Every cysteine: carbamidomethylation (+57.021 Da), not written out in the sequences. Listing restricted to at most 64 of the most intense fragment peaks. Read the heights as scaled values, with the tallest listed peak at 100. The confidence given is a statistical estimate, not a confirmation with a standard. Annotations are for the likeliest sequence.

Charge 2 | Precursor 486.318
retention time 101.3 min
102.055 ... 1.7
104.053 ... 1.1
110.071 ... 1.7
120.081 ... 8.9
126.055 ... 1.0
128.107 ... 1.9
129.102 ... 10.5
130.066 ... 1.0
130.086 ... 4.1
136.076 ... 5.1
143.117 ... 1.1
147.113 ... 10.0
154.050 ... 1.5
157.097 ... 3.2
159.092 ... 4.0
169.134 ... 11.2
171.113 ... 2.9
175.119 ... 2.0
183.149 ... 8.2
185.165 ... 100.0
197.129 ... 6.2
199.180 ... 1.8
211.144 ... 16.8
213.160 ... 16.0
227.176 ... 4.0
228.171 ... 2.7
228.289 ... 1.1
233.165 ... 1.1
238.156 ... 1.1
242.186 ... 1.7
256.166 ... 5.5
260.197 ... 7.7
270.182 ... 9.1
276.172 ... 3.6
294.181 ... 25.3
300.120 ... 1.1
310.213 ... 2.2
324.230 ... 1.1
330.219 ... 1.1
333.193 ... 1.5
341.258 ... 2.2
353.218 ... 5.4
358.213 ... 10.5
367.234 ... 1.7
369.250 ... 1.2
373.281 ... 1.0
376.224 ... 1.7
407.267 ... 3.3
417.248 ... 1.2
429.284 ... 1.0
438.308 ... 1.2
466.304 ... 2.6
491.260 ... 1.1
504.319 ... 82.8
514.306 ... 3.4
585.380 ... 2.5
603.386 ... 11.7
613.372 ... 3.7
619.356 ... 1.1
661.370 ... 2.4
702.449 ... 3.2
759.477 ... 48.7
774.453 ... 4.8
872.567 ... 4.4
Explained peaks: 147.11 -> y1, 294.18 -> y2, 407.27 -> y3, 504.32 -> y4, 603.39 -> y5, 702.45 -> y6, 759.48 -> y7, 872.57 -> y8, 213.16 -> b2, 270.18 -> b3, 369.25 -> b4, 129.10 -> y1-H2O, 130.09 -> y1-NH3, 276.17 -> y2-H2O, 185.17 -> a2, 242.19 -> a3, 143.12 -> int(IG-CO), 157.10 -> int(GV), 169.13 -> int(VP-CO), 171.11 -> int(IG), 183.15 -> int(PL-CO), 197.13 -> int(VP), 211.14 -> int(PL), 256.17 -> int(GVV), 310.21 -> int(VPL), 353.22 -> int(GVVP), 358.21 -> int(PLF), 120.08 -> imm. F
Likeliest peptide: VIGVVPLFK, probability 0.99
PTMs: none
Theoretical neutral mass: 970.6215 Da
Matched intensity: 84%
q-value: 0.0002

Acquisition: The sample was taken from Bombyx mori. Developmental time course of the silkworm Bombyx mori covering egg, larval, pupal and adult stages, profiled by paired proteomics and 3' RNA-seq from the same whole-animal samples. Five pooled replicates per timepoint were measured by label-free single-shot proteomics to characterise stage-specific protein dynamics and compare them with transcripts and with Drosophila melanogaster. Sample conditions: material: whole animal; time: egg, freshly laid (white); stage: egg. Digestion protease: trypsin. The fragmentation method was HCD, and the measurements were made on Orbitrap Exploris 480.